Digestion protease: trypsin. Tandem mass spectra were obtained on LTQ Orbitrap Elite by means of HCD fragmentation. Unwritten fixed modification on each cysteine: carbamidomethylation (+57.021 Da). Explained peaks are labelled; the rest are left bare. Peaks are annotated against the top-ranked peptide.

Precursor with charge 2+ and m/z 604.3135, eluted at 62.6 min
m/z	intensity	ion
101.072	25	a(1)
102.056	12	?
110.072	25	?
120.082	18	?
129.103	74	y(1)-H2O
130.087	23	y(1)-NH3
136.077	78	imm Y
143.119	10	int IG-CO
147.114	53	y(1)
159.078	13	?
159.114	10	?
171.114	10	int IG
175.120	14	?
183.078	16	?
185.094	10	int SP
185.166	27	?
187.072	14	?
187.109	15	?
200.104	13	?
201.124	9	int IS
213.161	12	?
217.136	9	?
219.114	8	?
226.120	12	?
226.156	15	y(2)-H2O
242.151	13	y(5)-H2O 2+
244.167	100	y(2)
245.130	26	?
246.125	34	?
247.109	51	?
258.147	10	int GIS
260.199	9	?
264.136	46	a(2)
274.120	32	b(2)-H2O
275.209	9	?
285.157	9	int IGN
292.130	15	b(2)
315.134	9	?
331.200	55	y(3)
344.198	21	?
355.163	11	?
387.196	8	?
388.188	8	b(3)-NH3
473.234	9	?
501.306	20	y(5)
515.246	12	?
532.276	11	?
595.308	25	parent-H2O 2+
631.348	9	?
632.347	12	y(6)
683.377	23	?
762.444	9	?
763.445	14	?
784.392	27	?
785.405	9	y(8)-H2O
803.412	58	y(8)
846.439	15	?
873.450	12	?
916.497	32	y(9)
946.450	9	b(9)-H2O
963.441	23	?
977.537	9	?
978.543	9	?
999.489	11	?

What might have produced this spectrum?
QYIGNMGISPK - 99%

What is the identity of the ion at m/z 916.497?
Peak m/z 916.497 -> y(9): the last 9 residues (IGNMGISPK), charge 1+.

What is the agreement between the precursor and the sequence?
Taking 604.3106 as the calculated m/z, the error equals +4.8 ppm.

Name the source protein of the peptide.
Glycerol-3-phosphate dehydrogenase (GUT2, A0A1D8PMP1), residues 630 to 640.